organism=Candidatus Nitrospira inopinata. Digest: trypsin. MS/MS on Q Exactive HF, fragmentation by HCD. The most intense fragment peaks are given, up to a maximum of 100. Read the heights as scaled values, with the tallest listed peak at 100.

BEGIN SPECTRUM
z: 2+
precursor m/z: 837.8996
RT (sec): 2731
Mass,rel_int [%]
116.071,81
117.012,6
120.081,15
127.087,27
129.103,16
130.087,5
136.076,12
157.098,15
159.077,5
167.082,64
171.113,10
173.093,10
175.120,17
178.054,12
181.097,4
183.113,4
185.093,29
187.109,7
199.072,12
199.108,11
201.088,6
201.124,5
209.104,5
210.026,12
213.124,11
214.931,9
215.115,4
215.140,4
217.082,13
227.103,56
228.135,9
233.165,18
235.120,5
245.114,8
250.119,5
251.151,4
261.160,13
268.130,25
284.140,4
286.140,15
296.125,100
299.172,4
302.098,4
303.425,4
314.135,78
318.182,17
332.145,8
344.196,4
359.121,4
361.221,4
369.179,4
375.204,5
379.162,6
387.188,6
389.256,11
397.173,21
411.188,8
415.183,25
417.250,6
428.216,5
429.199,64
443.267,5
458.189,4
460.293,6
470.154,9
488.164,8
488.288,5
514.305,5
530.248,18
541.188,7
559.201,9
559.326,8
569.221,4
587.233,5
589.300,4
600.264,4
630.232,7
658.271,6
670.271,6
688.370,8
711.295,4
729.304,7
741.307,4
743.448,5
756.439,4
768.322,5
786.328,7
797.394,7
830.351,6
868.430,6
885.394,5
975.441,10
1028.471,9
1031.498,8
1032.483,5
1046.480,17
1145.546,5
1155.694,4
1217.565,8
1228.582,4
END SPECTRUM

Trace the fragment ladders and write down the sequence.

With m/z 837.8996 and charge 2+, the precursor has a neutral mass of 1673.785 Da.

y series, reading in from the C-terminus, initial value water plus a proton (19.018):
y1 116.071: +97.053 = P
y2 245.114: +129.043 = E
y3 332.145: +87.031 = S
y4 429.199: +97.054 = P
y5 530.248: +101.049 = T
Remainder from the last y ion to MH+: 1144.54 = a gap (residues unknown)

Here is the b series, read from the N-terminus and starting from a proton (1.007):
b2 261.160: +260.153 = tentatively F + L/I, order unknown
b3 318.182: +57.022 = G
b4 417.250: +99.068 = V
b5 488.288: +71.038 = A
b6 559.326: +71.038 = A
b7 688.370: +129.044 = E
b? 975.441: +287.071 = a gap (residues unknown)
b? 1046.480: +71.039 = A
b? 1145.546: +99.066 = V

That gives [260.153]GVAAE[287.071]AVTPSEP; these steps do not settle the rest.

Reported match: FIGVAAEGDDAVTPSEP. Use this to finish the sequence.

FI accounts for the 260.153 gap (calc. 260.152).
GDD accounts for the 287.071 gap (calc. 287.075).
Peptide mass: 1673.778 Da (calculated).

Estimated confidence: very high, 99%
Annotated peaks: y1 116.07; Imm-F 120.08; y2-H2O 227.10; internal GVA 228.14; a2 233.17; y2 245.11; b2 261.16; internal DAV 286.14; internal GVAA 299.17; internal EGD 302.10; y3-H2O 314.14; b3 318.18; y3 332.15; internal GDDA 359.12; internal DAVT 387.19; a4 389.26; y4-H2O 411.19; internal TPSE 415.18; b4 417.25; y4 429.20; a5 460.29; b5 488.29; y5 530.25; b6 559.33; b7 688.37; b10 975.44; b11-H2O 1028.47; b11 1046.48; b12 1145.55; b13-H2O 1228.58